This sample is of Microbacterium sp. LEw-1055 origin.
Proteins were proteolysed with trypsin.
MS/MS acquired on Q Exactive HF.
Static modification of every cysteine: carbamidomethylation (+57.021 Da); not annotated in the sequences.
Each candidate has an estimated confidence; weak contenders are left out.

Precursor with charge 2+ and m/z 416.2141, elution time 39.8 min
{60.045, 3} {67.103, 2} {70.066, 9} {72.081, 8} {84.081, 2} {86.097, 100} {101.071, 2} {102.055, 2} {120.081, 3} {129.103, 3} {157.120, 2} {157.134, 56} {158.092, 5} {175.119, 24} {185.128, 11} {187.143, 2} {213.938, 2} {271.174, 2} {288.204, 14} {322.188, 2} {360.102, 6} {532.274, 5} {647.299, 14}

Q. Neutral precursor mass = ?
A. 830.414 Da. Working: subtract the proton mass 1.00728 from the m/z, then multiply by 2.

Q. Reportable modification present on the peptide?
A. None to report.

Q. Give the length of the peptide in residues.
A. 7 residues.

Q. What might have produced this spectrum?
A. ALDDELR
Match confidence: 98%
Lower-ranked matches: none

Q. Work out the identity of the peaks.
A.
y1 175.119
y2 288.204
y4 532.274
y5 647.299
b2 185.128
y1-NH3 158.092
y2-NH3 271.174
a2 157.134
int DDE 360.102
L/I immonium 86.097
E immonium 102.055

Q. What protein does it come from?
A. DUF349 domain-containing protein (DC432_11685, A0A2T7WCF4, Microbacterium testaceum), residues 437 to 443.

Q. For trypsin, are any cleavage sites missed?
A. Missed sites: 0.

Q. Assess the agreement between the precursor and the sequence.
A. With a calculated m/z of 416.2140, the error comes to +0.3 ppm.

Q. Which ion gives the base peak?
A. m/z 86.097 is assigned as L/I immonium, that is, the immonium ion of leucine or isoleucine.